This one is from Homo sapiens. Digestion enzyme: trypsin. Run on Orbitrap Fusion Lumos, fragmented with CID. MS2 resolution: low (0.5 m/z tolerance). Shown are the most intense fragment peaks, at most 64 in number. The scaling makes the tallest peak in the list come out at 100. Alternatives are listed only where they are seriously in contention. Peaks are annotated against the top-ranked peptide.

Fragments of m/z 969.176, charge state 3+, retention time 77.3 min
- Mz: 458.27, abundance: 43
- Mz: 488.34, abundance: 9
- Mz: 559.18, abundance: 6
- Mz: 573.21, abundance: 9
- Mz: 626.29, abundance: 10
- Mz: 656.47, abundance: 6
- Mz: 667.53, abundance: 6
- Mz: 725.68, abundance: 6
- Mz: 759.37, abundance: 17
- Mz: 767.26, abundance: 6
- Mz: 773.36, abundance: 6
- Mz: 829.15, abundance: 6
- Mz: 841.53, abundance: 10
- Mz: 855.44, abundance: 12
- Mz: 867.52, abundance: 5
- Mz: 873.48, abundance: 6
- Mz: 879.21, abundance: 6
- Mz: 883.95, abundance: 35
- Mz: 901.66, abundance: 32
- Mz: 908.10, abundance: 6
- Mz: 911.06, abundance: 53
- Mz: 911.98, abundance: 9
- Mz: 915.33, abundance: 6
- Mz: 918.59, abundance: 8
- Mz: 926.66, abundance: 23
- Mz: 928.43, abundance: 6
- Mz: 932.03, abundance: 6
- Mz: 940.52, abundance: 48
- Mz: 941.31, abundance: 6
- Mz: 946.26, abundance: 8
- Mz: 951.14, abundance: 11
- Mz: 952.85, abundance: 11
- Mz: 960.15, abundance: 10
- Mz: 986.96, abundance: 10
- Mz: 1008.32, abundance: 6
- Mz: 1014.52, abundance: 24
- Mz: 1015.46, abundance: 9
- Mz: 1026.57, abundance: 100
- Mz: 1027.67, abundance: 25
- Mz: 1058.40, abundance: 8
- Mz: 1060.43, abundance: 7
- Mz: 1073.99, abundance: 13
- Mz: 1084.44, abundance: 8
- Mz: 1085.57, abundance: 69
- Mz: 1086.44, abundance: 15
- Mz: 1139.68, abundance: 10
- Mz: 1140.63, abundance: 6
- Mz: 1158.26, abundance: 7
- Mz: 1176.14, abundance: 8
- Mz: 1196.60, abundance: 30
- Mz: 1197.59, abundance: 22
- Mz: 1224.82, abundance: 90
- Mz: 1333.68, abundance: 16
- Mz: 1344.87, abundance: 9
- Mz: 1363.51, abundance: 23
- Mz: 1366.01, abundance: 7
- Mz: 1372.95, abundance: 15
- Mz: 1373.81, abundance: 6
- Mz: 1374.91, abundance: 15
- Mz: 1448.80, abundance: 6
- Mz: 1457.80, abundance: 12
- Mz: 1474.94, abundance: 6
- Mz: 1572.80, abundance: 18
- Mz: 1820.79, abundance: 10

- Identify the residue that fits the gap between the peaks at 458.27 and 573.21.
  Peak-to-peak difference 114.94; matches aspartate (D), residue mass 115.03.

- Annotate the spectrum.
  {"458.27": "y(4)", "573.21": "y(5)", "759.37": "y(7)", "1026.57": "y(10)", "1139.68": "y(11)", "1196.60": "y(12)", "1333.68": "y(13)", "667.53": "y(13)++", "1448.80": "y(14)", "1820.79": "y(17)", "911.06": "y(17)++", "1176.14": "y(22)++", "626.29": "b(3)", "773.36": "b(4)", "1014.52": "b(6)", "1085.57": "b(7)", "1457.80": "b(10)", "1572.80": "b(11)", "855.44": "b(12)++", "883.95": "b(13)++", "940.52": "b(14)++", "1073.99": "b(17)++", "1224.82": "b(20)++", "1158.26": "b(19)-H2O++", "873.48": "a(5)", "1015.46": "b(6) isotope", "1027.67": "y(10) isotope", "1086.44": "b(7) isotope", "1197.59": "y(12) isotope"}

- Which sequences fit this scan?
  1) (tmtpro)-YSAFQLAPFQDHGLPAVSVDSPVR, probability 99%

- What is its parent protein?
  USP6 N-terminal-like protein (USP6NL, Q92738), residues 764 to 787.